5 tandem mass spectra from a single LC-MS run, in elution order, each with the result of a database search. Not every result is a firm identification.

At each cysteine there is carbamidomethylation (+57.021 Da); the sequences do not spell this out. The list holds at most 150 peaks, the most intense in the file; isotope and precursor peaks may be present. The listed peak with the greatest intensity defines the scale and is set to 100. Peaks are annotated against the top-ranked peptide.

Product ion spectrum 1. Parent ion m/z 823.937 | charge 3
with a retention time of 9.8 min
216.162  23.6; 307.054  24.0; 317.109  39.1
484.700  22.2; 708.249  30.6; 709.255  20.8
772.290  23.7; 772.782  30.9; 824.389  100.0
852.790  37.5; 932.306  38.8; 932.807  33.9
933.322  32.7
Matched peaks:
m/z 484.700: y8^2
m/z 708.249: y12^2
m/z 772.290: y14^2
m/z 932.306: y16^2
m/z 317.109: b4
m/z 932.807: y16^2 isotope
Match: SGGDCECCGACGDDSKDCNCGK isolated at M+1
Assignment confidence: tentative, 60%
Could also be: another sequence or form (tentative, 40%)

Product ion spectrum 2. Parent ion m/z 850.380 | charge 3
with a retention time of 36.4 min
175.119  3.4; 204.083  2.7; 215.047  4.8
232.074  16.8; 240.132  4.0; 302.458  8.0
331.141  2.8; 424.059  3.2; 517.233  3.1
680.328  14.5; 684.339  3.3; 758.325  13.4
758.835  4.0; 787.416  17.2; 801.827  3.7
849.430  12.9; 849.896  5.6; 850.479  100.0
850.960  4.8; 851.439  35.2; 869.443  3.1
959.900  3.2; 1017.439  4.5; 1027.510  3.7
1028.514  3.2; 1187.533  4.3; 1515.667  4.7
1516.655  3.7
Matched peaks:
m/z 175.119: y1
m/z 869.443: y7
m/z 1027.510: y9
m/z 1187.533: y10
m/z 1515.667: y13
m/z 758.325: y13^2
m/z 959.900: y16^2
m/z 232.074: b2
m/z 331.141: b3
m/z 204.083: a2
m/z 1028.514: y9 isotope
Match: ACVNAICKDPCACGTNAICHVR isolated at M+2
Assignment confidence: good, 90%
Modified residues: only the fixed ones
Molecular formula: C100H167N35O33S5
Intensity explained: 21%
Bond coverage: 8 of 21

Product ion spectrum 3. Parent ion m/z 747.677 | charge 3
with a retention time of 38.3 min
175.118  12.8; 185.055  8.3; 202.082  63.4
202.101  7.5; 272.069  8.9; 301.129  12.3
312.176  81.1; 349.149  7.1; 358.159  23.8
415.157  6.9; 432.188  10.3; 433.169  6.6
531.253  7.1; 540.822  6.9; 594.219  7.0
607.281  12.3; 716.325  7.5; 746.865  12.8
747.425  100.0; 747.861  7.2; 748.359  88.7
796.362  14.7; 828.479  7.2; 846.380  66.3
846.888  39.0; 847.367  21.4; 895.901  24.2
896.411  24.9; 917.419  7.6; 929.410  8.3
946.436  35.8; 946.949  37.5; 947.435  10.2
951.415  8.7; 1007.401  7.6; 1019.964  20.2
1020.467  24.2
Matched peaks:
m/z 175.118: y1
m/z 312.176: y2
m/z 929.410: y7
m/z 846.380: y14^2
m/z 895.901: y15^2
m/z 946.436: y16^2
m/z 1019.964: y17^2
m/z 202.082: b2
m/z 349.149: b3
m/z 185.055: b2-17
m/z 432.188: b4-18
m/z 433.169: b4-17
m/z 531.253: b5-18
m/z 846.888: y14^2 isotope
m/z 896.411: y15^2 isotope
m/z 1020.467: y17^2 isotope
Match: SNFTVTSETTDKEEMIDHR isolated at M+1
Assignment confidence: good, 90%
Modified residues: none
Molecular formula: C92H146N26O37S
Intensity explained: 51%
Bond coverage: 7 of 18

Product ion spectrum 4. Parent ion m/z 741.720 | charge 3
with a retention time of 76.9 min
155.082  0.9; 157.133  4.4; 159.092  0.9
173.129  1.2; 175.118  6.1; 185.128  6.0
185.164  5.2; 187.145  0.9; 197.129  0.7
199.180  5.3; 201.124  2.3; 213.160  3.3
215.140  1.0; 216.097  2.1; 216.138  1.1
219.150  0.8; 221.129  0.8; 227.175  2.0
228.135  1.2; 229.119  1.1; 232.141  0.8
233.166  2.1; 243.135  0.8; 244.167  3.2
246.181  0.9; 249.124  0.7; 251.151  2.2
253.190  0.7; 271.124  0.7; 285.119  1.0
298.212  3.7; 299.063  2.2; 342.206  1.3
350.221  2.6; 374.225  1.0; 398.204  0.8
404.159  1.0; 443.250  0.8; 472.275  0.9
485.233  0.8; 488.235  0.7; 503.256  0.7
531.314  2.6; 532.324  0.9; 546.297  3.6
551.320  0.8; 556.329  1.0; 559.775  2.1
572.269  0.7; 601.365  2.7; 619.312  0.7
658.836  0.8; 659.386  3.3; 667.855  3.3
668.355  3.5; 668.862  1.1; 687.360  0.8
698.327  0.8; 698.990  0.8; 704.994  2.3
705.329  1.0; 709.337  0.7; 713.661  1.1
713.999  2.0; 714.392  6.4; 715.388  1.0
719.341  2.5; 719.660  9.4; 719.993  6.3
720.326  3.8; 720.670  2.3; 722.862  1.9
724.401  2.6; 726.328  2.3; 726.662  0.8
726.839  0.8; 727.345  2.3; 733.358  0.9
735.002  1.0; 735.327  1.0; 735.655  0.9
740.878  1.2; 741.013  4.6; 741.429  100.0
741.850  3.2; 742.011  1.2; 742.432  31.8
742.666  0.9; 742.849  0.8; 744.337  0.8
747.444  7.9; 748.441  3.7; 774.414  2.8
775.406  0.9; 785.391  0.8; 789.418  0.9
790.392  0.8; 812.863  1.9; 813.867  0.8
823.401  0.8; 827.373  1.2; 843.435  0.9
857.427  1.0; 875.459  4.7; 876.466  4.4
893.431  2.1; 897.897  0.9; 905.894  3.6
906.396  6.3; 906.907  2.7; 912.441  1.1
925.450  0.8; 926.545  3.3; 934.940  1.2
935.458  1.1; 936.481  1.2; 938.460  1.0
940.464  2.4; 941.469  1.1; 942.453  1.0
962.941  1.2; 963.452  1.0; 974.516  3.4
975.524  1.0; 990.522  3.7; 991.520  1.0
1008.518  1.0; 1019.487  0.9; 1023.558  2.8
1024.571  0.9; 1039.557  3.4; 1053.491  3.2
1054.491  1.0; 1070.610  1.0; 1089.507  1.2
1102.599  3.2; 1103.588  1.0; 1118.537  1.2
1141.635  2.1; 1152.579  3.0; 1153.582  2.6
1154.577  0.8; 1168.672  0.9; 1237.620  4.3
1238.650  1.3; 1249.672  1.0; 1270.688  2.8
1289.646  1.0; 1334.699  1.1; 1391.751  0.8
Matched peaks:
m/z 246.181: y2
m/z 197.129: y3^2
m/z 551.320: y5
m/z 747.444: y7
m/z 374.225: y7^2
m/z 1039.557: y9
m/z 1334.699: y12
m/z 667.855: y12^2
m/z 503.256: b6
m/z 687.360: y13-18^2
m/z 285.119: b4-18
m/z 398.204: b5-18
m/z 485.233: b6-18
m/z 668.355: y12^2 isotope
m/z 668.862: y12^2 2nd isotope
m/z 748.441: y7 isotope
Match: GSTGISISQGPPTYEPVSAFVK isolated at M+1
Assignment confidence: speculative, 30%
Could also be: another sequence or form (fair, 70%)

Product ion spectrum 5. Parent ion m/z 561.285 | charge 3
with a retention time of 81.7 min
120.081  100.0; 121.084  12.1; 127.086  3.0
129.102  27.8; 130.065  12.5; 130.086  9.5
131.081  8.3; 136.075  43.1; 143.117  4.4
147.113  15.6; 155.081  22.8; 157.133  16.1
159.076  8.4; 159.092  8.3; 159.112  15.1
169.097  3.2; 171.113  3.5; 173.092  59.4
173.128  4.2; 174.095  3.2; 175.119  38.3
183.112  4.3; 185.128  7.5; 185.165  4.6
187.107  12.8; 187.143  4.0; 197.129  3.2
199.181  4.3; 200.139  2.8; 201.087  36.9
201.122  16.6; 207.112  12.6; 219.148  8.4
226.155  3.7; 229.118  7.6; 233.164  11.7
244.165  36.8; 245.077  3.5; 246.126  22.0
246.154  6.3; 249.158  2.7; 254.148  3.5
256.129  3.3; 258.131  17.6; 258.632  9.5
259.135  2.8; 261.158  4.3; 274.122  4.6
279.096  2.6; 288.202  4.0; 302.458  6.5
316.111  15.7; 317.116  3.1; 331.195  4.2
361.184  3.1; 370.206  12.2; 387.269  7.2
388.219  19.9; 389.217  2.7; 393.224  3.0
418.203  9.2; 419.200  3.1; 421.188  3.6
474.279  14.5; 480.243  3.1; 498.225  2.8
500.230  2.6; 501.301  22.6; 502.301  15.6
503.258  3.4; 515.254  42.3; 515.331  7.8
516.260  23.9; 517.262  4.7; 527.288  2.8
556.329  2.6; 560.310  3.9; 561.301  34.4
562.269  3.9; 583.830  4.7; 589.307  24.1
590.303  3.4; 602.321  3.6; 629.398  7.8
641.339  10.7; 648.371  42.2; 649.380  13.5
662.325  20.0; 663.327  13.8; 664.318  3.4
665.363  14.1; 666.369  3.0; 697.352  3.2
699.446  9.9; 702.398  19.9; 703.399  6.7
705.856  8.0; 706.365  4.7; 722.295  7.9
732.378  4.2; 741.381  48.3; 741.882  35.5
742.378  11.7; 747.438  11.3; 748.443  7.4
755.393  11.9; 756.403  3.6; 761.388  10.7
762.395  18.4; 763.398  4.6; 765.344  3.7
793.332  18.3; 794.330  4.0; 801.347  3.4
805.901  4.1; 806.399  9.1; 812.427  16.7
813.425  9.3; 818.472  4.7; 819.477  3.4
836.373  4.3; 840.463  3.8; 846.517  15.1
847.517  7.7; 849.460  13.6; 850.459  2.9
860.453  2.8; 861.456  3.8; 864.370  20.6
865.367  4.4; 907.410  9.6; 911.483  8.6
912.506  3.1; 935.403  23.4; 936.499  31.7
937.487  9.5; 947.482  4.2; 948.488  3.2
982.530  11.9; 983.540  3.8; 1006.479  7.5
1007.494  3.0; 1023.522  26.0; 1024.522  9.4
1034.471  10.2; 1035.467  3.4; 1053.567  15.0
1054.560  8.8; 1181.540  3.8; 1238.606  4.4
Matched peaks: no assignments
Match: no confident match

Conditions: The sample originates from Nasonia vitripennis. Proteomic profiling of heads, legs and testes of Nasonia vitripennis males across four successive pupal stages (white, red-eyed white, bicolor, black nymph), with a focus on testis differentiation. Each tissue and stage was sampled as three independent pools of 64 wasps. The digestion used trypsin. The mass spectrometer used for acquisition was Q Exactive HF.